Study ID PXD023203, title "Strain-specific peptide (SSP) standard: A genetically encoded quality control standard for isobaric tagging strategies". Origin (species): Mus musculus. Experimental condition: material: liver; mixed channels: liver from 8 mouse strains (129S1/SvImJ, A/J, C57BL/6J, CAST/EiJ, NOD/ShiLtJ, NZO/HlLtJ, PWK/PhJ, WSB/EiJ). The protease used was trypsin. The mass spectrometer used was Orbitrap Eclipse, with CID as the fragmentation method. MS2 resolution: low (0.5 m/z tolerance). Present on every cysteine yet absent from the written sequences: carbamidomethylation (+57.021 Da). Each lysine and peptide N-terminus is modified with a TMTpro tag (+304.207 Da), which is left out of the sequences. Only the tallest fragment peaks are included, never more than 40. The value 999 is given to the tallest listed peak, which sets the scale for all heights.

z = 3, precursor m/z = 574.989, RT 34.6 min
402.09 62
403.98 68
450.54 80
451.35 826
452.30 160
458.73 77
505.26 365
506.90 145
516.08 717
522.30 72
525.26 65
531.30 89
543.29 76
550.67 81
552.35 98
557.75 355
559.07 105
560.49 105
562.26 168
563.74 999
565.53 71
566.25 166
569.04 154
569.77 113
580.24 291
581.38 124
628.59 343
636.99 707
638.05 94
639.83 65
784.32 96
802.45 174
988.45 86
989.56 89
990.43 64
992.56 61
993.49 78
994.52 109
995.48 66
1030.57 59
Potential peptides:
1. AEPAENNLEK: almost certain
Mods: only the fixed ones
Monoisotopic mass: 1721.9445 Da
Bond coverage: 6 of 9
Protein: Aquaporin-9 (Aqp9, Q9JJJ3)
Organism: Mus musculus
Neutral mass: 1721.945 Da
Order not shown by the fragments: A1-E2, P3-E5
Marked peaks:
- 451.35: y(1)
- 452.30: y(1) isotope
- 458.73: b(6)++
- 505.26: b(2)
- 506.90: b(7)-H2O++
- 516.08: b(7)++
- 552.35: y(7)-H2O++
- 562.26: y(2)-H2O
- 569.04: prec-H2O+++
- 580.24: y(2)
- 581.38: y(2) isotope
- 636.99: b(9)++
- 784.32: b(5)-H2O
- 802.45: b(5)
- 1030.57: b(7)